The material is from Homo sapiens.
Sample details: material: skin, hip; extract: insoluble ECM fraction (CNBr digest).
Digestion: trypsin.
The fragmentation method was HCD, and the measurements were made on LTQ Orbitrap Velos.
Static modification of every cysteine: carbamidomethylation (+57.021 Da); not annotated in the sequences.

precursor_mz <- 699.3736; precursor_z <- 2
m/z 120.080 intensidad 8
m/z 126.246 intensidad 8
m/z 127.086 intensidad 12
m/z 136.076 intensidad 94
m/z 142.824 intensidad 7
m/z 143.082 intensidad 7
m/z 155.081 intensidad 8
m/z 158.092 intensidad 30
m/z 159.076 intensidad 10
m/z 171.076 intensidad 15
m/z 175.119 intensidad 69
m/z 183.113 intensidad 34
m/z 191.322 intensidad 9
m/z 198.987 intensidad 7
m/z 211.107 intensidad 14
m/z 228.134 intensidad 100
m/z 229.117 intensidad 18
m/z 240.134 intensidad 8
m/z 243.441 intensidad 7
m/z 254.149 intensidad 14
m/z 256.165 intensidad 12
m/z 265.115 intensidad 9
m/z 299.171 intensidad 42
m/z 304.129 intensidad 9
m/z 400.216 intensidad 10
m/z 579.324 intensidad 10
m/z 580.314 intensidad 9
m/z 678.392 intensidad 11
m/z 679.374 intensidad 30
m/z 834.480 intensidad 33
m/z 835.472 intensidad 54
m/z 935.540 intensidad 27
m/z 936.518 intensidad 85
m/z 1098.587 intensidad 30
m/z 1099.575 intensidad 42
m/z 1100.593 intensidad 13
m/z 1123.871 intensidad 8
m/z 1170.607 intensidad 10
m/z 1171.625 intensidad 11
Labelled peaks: 175.12 [y1+], 580.31 [y4+], 679.37 [y5+], 835.47 [y7+], 936.52 [y8+], 1099.58 [y9+], 1170.61 [y10+], 228.13 [b2+], 299.17 [b3+], 158.09 [y1-NH3+], 400.22 [y3-NH3+], 211.11 [b2-NH3+], 159.08 [internal TG], 256.17 [internal GVV], 136.08 [Y immonium]
Top hit: LNAYTGVVYLQ[Deamidated]R
Match probability: 0.90
Other possibilities: none found
Modified residues: deamidation on Q11
Formula: C64H100N16O19
Precursor error: -1.7 ppm
Share of listed intensity explained: 65%
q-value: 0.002
Source protein: Fibulin-2 (FBLN2, P98095)
Protein positions: 1135-1146
Organism: Homo sapiens
Order not shown by the fragments: L1-N2, G6-V7, Y9-Q11